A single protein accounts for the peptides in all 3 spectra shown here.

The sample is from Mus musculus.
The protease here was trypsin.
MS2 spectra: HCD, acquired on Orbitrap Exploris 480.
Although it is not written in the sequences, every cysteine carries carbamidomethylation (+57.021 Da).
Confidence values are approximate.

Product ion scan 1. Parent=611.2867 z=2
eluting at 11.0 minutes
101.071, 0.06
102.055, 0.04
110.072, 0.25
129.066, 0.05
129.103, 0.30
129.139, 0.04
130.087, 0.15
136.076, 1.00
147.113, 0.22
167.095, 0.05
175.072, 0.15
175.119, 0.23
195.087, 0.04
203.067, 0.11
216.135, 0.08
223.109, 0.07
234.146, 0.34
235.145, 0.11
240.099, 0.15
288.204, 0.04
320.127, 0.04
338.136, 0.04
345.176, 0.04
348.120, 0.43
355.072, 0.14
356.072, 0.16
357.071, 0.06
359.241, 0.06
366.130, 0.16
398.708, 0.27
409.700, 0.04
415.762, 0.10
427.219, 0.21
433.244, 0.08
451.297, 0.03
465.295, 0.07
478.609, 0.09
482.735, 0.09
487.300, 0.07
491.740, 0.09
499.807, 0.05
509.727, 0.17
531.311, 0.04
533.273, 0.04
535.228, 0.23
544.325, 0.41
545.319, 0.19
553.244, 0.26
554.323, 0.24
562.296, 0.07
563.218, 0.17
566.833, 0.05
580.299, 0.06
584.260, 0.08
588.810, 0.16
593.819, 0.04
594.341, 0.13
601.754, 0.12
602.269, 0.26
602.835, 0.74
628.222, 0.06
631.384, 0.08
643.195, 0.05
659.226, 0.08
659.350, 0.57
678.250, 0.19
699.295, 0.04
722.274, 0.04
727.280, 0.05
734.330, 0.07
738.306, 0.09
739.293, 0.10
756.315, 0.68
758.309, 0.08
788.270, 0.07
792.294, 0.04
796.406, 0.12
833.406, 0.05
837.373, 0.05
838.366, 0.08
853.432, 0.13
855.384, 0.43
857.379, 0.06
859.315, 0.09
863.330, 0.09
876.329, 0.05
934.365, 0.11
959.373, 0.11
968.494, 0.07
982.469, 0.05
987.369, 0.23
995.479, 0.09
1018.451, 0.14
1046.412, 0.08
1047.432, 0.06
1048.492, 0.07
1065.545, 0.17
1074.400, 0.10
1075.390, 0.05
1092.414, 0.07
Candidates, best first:
1. (-17.03)-QQEGHDGGAALR | very strong, 99%
Peak identities:
101.07: imm. Q
102.06: imm. E
110.07: imm. H
175.12: y1
240.10: b2
288.20: y2
359.24: y3
398.71: y8^2
427.22: y9^2
482.74: y10-18^2
487.30: y5
491.74: y10^2
535.23: a5
544.33: y6
563.22: b5
659.35: y7
678.25: b6
792.29: b8
796.41: y8
853.43: y9
863.33: b9
934.37: b10
982.47: y10

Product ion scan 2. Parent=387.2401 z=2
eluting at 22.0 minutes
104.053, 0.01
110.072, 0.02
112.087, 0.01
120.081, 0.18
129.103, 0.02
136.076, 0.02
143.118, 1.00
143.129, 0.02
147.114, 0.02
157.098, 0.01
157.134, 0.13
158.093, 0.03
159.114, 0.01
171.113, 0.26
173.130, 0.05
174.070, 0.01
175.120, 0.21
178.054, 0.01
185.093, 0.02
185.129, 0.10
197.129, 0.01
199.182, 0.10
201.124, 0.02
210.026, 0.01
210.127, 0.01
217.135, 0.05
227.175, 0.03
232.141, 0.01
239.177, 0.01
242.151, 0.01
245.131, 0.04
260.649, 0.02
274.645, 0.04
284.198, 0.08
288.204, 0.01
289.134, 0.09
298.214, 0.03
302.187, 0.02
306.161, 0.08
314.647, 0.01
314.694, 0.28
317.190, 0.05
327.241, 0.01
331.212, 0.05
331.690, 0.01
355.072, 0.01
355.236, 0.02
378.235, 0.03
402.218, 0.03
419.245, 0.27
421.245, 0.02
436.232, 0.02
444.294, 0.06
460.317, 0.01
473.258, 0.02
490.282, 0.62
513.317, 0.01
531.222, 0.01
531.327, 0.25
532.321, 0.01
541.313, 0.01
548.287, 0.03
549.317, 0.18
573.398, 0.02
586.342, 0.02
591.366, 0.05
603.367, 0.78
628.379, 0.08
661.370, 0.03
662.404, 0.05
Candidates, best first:
1. GILAIMR | very strong, 98%
Peak identities:
104.05: imm. M
112.09: imm. R-17
143.12: a2
157.13: internal LA-28
158.09: y1-17
171.11: b2
175.12: y1
185.13: internal LA
199.18: internal IL-28
227.18: internal IL
245.13: internal IM
284.20: b3
289.13: y2-17
298.21: internal ILA
302.19: y5^2
306.16: y2
327.24: a4
355.24: b4
378.24: prec-18^2
402.22: y3-17
419.25: y3
473.26: y4-17
490.28: y4
586.34: y5-17
603.37: y5

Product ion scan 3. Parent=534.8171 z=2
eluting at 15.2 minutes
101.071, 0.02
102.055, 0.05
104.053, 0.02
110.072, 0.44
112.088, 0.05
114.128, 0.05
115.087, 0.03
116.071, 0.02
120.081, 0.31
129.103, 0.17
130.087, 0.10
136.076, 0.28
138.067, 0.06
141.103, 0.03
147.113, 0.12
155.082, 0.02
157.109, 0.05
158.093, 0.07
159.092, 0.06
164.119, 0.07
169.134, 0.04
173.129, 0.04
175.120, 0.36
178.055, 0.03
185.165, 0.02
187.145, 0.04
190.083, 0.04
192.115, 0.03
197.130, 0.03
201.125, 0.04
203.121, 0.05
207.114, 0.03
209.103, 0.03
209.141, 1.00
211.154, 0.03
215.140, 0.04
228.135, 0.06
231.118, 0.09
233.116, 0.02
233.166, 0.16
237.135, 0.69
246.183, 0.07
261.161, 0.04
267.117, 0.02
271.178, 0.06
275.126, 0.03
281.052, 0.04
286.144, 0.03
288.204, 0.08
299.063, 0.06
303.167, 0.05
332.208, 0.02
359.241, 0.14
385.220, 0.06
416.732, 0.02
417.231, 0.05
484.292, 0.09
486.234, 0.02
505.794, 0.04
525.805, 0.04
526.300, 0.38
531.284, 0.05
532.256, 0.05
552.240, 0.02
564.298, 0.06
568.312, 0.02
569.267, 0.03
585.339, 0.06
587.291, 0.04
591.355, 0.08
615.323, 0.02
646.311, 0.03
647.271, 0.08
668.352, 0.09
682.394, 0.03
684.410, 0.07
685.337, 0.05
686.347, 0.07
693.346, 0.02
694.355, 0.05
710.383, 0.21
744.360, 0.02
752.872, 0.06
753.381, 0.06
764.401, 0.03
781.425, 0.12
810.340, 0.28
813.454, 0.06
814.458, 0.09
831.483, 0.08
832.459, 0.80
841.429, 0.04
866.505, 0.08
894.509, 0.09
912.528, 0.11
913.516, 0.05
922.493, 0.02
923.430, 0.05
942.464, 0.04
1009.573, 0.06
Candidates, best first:
1. RVEVPEALR | strong, 90%
Peak identities:
102.06: imm. E
112.09: imm. R-17
157.11: y1-18
158.09: y1-17
175.12: y1
271.18: y2-17
288.20: y2
359.24: y3
385.22: b3
484.29: b4
525.81: prec-18^2
526.30: prec-17^2
568.31: y5-17
585.34: y5
682.39: a6
684.41: y6
710.38: b6
764.40: b7-17
781.43: b7
813.45: y7
894.51: b8
912.53: y8

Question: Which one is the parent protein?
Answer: Leiomodin-2 (Lmod2, Q3UHZ5).

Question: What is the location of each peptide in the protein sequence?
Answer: GILAIMR (291-297), QQEGHDGGAALR (372-383), RVEVPEALR (542-550).

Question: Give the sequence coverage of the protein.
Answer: A total of 28 of 550 residues (5%).